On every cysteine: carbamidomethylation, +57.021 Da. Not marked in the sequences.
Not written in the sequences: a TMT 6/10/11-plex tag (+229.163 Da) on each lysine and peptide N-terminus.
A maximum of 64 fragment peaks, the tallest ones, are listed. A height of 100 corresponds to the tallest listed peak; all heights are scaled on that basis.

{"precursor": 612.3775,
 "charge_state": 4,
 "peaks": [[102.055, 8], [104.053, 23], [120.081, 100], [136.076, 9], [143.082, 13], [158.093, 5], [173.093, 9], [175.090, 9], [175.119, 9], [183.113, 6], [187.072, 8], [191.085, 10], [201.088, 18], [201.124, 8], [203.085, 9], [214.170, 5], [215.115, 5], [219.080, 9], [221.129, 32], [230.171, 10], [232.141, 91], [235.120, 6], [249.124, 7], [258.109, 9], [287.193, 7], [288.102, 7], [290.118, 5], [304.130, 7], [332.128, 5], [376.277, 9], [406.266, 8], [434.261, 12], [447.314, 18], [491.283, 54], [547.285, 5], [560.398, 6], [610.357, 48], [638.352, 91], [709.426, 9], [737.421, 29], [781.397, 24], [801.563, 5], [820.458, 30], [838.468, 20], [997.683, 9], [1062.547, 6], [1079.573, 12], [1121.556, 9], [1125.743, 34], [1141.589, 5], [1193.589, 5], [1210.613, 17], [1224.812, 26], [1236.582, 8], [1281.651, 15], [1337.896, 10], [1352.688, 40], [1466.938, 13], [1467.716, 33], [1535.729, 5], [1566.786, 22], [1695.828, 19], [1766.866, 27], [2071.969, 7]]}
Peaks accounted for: [(376.277, "y1+ +K"), (447.314, "y2+ +A"), (560.398, "y3+ +I"), (801.563, "b3+ +KLT"), (997.683, "b5+ +PV"), (1125.743, "b6+ +Q"), (1224.812, "b7+ +V"), (1337.896, "b8+ +L"), (1466.938, "b9+ +E"), (102.055, "Imm-E"), (136.076, "Imm-Y"), (230.171, "tag ion")]
Leading candidate: KLTPVQVLEYGEAIAK [very likely, 90%]
Chemical formula: C105[13C]12H195N22[15N]3O30; Precursor error: -0.3 ppm; Bonds covered: 9 of 15; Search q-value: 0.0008; From protein: Sorbin and SH3 domain-containing protein 1 (SORBS1, Q9BX66); Residues: 860-875; Precursor neutral mass: 2445.481 Da; Order taken from the database: K1-T3, P4-V5, Y10-A13

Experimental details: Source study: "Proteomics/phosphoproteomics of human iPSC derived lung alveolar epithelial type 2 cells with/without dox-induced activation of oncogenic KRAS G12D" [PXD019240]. Sampled organism(s): Homo sapiens. The sample: strain: iPSC line with NKX2-1 GFP and SFTPC tdTomato reporters; material: iPSC-derived alveolar epithelial type 2 cells; genotype: doxycycline-inducible KRAS G12D in AAVS1; extract: whole proteome; tmt mix: doxycycline vs vehicle. Peptides were generated by digestion with trypsin. MS used: Q Exactive HF-X. Peaks come from MaxQuant's processed lists, in which most multiply charged fragments are given as 1+.